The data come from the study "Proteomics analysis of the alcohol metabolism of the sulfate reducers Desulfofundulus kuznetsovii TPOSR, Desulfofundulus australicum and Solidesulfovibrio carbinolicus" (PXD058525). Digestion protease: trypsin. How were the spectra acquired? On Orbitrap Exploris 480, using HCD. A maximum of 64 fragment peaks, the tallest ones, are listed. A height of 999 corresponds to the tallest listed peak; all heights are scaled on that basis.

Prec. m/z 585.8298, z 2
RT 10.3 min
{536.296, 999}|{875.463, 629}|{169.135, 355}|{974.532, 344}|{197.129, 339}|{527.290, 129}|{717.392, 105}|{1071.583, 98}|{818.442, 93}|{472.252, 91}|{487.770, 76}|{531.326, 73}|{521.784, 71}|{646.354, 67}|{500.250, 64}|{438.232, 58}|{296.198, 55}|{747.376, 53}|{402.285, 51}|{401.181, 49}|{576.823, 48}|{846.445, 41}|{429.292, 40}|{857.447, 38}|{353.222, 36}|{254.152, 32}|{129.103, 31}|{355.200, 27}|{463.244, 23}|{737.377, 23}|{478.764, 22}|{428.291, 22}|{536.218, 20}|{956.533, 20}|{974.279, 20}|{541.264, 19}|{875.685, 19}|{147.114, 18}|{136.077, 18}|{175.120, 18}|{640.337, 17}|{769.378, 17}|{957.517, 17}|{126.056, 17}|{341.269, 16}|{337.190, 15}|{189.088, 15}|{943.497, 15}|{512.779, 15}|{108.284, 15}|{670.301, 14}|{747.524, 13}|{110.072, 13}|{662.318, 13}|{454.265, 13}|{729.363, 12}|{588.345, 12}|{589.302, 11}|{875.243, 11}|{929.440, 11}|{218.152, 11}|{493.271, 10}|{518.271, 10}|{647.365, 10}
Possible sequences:
  VPVGTADEVRK, probability 99%
Monoisotopic mass: 1169.6404 Da
Matched intensity: 83%
Measured neutral mass: 1169.645 Da
Specificity: one end was not made by the enzyme
Order not fixed by the main ion series: V9-R10
Matched peaks: y1-H2O 129.103, y1 147.114, a2 169.135, b2 197.129, int PVG 254.152, b3 296.198, b4 353.222, int PVGT 355.200, y3 402.285, y8^2+ 438.232, b5 454.265, y9-H2O^2+ 478.764, y9^2+ 487.770, int DEVR 500.250, b10^2+ 512.779, y10-H2O^2+ 527.290, y4 531.326, y10^2+ 536.296, int PVGTAD 541.264, parent-H2O^2+ 576.823, b7 640.337, y5 646.354, y6 717.392, b8 769.378, y7 818.442, y8-H2O 857.447, y8 875.463, y9 974.532, y10 1071.583